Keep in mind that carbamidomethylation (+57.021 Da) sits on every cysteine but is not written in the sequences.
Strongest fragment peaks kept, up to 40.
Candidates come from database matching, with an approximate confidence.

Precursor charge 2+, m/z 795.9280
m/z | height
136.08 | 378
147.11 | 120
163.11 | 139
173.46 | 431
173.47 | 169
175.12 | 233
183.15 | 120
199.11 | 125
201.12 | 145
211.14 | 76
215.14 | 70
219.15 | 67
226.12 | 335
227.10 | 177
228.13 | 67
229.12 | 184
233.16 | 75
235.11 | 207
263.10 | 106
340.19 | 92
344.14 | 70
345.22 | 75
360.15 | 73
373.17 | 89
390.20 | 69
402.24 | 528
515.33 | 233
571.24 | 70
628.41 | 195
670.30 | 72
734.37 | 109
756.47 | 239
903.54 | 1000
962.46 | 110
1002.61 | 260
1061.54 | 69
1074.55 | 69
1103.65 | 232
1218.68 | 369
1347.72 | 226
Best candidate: GSVEDTVFQLIGGIR
How sure: very high, 99%
Close rivals: -
PTMs: none
Molecular formula: C70H115N19O23
Monoisotopic mass: 1589.8413 Da
Error: +0.1 ppm
Backbone bonds with an ion: 11 of 14
Measured neutral mass: 1589.841 Da
Order not fixed by the main ion series: G1-V3, G13-I14
Peak labels:
903.54	y8
402.24	y4
1218.68	y11
226.12	b3-H2O
1002.61	y9
756.47	y7
175.12	y1
515.33	y5
1103.65	y10
1347.72	y12
628.41	y6
229.12	internal VE
201.12	internal TV
373.17	b4
345.22	y3
670.30	b7-H2O
344.14	internal VED
228.13	internal IGG

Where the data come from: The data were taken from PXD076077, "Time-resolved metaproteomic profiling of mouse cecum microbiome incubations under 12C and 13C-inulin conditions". Cecal microbial cells incubated anaerobically at 37 °C in 10-fold diluted Gifu medium with 4 g/l inulin or U-13C-inulin; proteins trypsin-digested; label-free DDA LC-MS/MS on Orbitrap Fusion. Digestion of the proteins employed trypsin. Spectra were acquired by HCD fragmentation; the instrument was Orbitrap Fusion.